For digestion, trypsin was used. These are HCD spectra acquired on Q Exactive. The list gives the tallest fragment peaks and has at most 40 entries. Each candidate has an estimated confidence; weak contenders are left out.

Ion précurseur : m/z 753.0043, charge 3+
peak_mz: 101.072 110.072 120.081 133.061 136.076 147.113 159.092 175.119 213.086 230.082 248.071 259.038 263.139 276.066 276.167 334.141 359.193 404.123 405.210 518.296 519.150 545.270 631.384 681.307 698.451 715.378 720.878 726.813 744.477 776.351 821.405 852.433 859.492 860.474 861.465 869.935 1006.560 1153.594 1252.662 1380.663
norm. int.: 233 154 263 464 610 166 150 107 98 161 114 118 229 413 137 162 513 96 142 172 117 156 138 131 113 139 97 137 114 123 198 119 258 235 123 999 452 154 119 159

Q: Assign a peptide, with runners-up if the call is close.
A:
  DC(cam)QDPPEYWTIHGLWPDK - very strong

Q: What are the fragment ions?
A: immonium Q at 101.07, immonium H at 110.07, immonium Y at 136.08, y1 at 147.11, immonium W at 159.09, internal-DP at 213.09, a2 at 248.07, b2 at 276.07, y3 at 359.19, b3 at 404.12, b4 at 519.15, y4 at 545.27, y6 at 715.38, y13++ at 821.41, y7 at 852.43, y14++ at 869.94, y10 at 1252.66